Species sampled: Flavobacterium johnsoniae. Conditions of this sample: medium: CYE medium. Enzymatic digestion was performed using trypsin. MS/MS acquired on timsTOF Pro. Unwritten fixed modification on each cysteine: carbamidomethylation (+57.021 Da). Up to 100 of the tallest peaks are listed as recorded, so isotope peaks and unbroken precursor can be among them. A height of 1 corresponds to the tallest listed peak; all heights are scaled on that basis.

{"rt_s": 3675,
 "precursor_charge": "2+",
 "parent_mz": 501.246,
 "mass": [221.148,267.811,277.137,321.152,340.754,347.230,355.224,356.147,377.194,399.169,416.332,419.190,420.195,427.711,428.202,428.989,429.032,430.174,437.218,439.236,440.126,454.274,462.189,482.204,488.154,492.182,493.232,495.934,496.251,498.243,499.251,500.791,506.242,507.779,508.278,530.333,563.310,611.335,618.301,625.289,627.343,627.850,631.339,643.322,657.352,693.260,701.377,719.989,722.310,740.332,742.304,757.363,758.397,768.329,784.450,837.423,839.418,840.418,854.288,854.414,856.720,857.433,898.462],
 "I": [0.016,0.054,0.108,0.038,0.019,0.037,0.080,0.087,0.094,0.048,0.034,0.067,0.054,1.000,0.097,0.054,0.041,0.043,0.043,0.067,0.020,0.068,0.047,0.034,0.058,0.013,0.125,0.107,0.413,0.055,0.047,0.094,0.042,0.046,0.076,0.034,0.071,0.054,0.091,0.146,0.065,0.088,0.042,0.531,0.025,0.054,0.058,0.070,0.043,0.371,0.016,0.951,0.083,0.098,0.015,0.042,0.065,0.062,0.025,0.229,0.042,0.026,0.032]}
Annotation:
mz,ion
496.25,y4
643.32,y5
757.36,y6
854.41,y7
427.71,y7²⁺
506.24,b4
321.15,y2-NH3
740.33,y6-NH3
What it could be:
1) FPNFGTYR: firm
PTMs: none | Molecular formula: C48H64N12O12 | Share of listed intensity explained: 53% | Backbone bonds with an ion: 4 of 7 | Specificity: one end was not made by the enzyme | Order taken from the database: G5-R8